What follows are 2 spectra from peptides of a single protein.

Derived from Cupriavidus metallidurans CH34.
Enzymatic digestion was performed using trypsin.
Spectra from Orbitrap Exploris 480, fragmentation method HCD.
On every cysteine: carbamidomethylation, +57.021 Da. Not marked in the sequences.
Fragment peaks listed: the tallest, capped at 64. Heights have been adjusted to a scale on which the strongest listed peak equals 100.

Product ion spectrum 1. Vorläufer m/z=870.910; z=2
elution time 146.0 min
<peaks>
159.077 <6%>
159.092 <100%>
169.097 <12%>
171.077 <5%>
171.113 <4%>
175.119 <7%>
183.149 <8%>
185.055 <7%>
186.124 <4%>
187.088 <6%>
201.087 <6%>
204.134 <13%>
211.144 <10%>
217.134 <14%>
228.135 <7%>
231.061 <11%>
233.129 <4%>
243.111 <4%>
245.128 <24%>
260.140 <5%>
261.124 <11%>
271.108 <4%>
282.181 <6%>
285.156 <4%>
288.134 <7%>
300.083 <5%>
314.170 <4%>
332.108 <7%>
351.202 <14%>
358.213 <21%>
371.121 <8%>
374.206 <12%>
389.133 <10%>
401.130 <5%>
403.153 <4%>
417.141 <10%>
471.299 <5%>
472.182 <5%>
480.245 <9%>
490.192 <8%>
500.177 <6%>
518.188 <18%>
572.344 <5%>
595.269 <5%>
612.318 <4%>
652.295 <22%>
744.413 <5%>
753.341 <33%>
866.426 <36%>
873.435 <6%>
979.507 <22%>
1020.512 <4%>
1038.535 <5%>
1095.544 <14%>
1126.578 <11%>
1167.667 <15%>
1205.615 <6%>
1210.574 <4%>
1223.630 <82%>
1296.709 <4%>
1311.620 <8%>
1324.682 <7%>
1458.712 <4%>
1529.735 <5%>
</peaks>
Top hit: N[Deamidated]DWTPFLLTGDEFGK, confident
Identified fragments: 159.077 -> int TG, 159.092 -> imm W, 186.124 -> y2-H2O, 204.134 -> y2, 217.134 -> int PF-CO, 231.061 -> b2, 245.128 -> int PF, 260.140 -> int WT-CO, 288.134 -> int WT, 351.202 -> y3, 358.213 -> int PFL, 417.141 -> b3, 471.299 -> int PFLL, 480.245 -> y4, 490.192 -> a4, 500.177 -> b4-H2O, 518.188 -> b4, 572.344 -> int PFLLT, 595.269 -> y5, 612.318 -> y11++, 652.295 -> y6, 753.341 -> y7, 866.426 -> y8, 979.507 -> y9, 1126.578 -> y10, 1205.615 -> y11-H2O, 1223.630 -> y11, 1324.682 -> y12

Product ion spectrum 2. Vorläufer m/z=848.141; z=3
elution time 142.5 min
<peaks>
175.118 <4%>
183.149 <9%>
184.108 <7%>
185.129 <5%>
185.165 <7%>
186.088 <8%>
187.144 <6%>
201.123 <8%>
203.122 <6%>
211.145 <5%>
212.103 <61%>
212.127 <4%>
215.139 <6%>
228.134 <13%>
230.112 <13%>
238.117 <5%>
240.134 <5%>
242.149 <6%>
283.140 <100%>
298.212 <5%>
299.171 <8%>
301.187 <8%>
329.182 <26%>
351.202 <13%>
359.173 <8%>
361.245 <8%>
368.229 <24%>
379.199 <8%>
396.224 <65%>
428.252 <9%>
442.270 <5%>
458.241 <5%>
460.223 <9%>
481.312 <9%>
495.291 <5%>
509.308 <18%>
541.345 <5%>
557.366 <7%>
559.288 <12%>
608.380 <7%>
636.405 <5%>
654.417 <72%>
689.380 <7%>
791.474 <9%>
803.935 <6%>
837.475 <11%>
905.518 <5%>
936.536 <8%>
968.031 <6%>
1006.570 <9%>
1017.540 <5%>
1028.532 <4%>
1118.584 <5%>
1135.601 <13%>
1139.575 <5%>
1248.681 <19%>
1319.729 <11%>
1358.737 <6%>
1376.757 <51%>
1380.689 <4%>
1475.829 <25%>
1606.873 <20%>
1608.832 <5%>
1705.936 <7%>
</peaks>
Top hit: PNALIVTGAVMVGAIETNHPPVTLK, confident
Identified fragments: 184.108 -> a2, 185.129 -> int AL, 186.088 -> int NA, 187.144 -> int TL-CO, 201.123 -> int VT, 212.103 -> b2, 215.139 -> int TL, 228.134 -> int GAV, 230.112 -> int TGA, 242.149 -> int GAI, 283.140 -> b3, 298.212 -> int ALI, 299.171 -> int NAL, 329.182 -> int VTGA, 359.173 -> int GAVM, 361.245 -> y3, 368.229 -> a4, 379.199 -> b4-NH3, 396.224 -> b4, 481.312 -> a5, 509.308 -> b5, 557.366 -> y5, 608.380 -> b6, 636.405 -> y6-H2O, 654.417 -> y6, 791.474 -> y7, 803.935 -> y15++, 837.475 -> b9, 905.518 -> y8, 936.536 -> b10, 968.031 -> y19++, 1006.570 -> y9, 1017.540 -> y20++, 1118.584 -> y10-NH3, 1135.601 -> y10, 1248.681 -> y11, 1319.729 -> y12, 1358.737 -> y13-H2O, 1376.757 -> y13, 1475.829 -> y14, 1606.873 -> y15, 1705.936 -> y16

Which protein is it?
Periplasmic tricarboxylate binding receptor (TctC) (tctC, Q1LHF5).

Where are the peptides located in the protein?
PNALIVTGAVMVGAIETNHPPVTLK (90-114), NDWTPFLLTGDEFGK (288-302).

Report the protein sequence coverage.
The sequence coverage is 40 of 322 residues, equal to 12%.